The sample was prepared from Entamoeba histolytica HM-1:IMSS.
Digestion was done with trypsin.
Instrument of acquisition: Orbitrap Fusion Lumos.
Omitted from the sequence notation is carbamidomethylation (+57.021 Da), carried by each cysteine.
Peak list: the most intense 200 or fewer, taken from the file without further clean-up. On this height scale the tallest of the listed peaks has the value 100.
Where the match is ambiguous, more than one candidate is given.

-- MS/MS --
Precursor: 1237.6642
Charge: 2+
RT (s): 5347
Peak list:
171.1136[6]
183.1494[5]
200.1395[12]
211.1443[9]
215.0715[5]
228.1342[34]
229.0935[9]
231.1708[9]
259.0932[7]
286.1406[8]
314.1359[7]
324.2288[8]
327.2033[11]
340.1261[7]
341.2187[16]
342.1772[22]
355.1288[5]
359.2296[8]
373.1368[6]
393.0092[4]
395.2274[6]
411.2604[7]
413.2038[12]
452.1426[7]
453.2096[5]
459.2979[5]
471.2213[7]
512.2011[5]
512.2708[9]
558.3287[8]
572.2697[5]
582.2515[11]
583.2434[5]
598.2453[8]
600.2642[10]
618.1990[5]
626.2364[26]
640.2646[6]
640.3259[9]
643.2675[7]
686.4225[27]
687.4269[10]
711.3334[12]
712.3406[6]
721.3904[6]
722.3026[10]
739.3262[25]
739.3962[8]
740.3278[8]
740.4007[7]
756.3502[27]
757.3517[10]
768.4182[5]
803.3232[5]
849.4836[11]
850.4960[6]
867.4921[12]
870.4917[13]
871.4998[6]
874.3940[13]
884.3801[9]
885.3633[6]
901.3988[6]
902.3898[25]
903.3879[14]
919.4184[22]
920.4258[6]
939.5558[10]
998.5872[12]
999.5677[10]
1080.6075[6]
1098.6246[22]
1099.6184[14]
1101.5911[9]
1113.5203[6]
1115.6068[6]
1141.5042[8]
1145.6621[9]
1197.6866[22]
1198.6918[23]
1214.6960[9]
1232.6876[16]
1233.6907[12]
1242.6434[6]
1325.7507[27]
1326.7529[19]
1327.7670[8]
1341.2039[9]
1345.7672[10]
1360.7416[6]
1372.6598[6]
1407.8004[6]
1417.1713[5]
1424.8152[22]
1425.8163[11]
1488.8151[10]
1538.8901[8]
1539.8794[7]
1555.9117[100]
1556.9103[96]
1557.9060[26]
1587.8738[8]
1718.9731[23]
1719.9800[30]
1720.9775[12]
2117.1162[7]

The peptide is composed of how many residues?
A total of 22 residues.

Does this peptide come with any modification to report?
The answer is no.

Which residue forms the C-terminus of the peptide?
Leucine or isoleucine, i.e. L/I.

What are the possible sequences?
GVEENNLYPLLSFKPDTVVQVL (very strong, 99%)

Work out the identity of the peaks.
231.17 → y2
286.14 → b3
314.14 → internal-PDT
324.23 → internal-PLL
327.20 → internal-VVQ
341.22 → y3-H2O
342.18 → internal-NNL
359.23 → y3
373.14 → internal-EEN
411.26 → internal-PLLS
413.20 → internal-PDTV
471.22 → internal-ENNL
512.20 → b5-NH3
512.27 → internal-PDTVV
558.33 → internal-PLLSF
626.24 → b6-NH3
640.33 → internal-PDTVVQ
643.27 → b6
686.42 → internal-PLLSFK
687.43 → internal-PLLSFK 13C
739.33 → b7-NH3
740.33 → b7-NH3 13C
756.35 → b7
757.35 → b7 13C
870.49 → y8
871.50 → y8 13C
901.40 → b8-H2O
902.39 → b8-NH3
903.39 → b8-NH3 13C
919.42 → b8
920.43 → b8 13C
998.59 → y9
1145.66 → y10
1232.69 → y11
1233.69 → y11 13C
1242.64 → b11
1345.77 → y12
1538.89 → y14-NH3
1555.91 → y14
1556.91 → y14 13C
1557.91 → y14 13C2
1718.97 → y15
1719.98 → y15 13C
1720.98 → y15 13C2